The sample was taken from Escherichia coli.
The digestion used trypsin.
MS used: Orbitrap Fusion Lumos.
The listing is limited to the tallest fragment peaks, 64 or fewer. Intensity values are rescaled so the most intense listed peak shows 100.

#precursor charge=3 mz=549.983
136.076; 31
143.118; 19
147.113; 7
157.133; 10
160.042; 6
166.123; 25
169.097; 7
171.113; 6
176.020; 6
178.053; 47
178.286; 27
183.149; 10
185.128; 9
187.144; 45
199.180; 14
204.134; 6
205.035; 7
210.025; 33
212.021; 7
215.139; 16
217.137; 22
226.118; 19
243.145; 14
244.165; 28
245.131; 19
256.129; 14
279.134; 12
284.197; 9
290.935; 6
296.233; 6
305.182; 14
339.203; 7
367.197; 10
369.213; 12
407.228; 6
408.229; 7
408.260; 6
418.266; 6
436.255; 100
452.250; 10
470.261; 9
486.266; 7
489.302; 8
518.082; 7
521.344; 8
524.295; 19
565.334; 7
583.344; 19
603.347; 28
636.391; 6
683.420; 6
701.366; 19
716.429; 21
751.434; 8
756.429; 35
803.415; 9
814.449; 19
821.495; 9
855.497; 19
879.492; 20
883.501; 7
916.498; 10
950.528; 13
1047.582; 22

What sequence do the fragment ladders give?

Neutral precursor mass: 1646.927 Da, from m/z 549.983 at charge 3+.

y ions, from the C-terminus, starting at water plus a proton (19.018):
y1 147.113: +128.095 = K
y2 204.134: +57.021 = G
y3 305.182: +101.048 = T
y4 418.266: +113.084 = L/I
y5 489.302: +71.036 = A
y6 603.347: +114.045 = N
y7 716.429: +113.082 = L/I
y8 879.492: +163.063 = Y
y9 950.528: +71.036 = A
y10 1047.582: +97.054 = P
What is left from the last y ion to MH+: 600.35 = residues left unassigned

From these steps alone: [600.35 Da]PAYLNALTGK. L is written for L/I.

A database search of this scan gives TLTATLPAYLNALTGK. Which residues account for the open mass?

TLTATL accounts for the 600.35 gap (calc. 600.348).
Its calculated mass is 1646.924 Da, and the precursor gives 1646.927.

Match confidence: 0.99
Matched peaks:
  147.113 y1
  204.134 y2
  305.182 y3
  418.266 y4
  489.302 y5
  603.347 y6
  716.429 y7
  879.492 y8
  950.528 y9
  1047.582 y10
  524.295 y10(2+)
  215.139 b2
  369.213 b4-H2O
  470.261 b5-H2O
  583.344 b6-H2O
  751.434 b8-H2O
  187.144 a2
  136.076 immonium Y